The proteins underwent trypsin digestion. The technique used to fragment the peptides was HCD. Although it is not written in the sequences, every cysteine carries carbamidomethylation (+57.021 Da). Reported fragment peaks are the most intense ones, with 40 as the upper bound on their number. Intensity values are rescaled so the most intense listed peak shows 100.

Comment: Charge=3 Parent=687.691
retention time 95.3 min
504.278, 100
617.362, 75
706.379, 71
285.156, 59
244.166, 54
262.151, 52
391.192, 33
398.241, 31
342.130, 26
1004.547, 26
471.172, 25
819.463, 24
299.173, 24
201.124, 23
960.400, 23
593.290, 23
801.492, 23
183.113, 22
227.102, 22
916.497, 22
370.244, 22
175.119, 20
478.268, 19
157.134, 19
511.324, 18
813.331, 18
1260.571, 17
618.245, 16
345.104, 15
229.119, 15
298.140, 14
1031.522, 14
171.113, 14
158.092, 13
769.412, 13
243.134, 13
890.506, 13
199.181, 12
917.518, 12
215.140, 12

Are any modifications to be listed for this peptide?
No.

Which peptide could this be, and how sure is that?
VANLIEEFNDDIAILESR (prob. 99%)

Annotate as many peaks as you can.
175.119 y1, 262.151 y2, 391.192 y3, 504.278 y4, 617.362 y5, 801.492 y7, 171.113 b2, 285.156 b3, 398.241 b4, 511.324 b5, 769.412 b7, 1260.571 b11, 158.092 y1-NH3, 370.244 a4, 215.140 int IE-CO, 243.134 int IE, 299.173 int ANL, 345.104 int NDD
Probably mixed in: EVNPEDEFVNAIIDSFPK, charge 3, m/z 688.34; its peaks: 229.119 b2, 244.166 y2, 478.268 y4, 593.290 y5, 706.379 y6, 813.331 b7, 819.463 y7, 960.400 b8, 1004.547 y9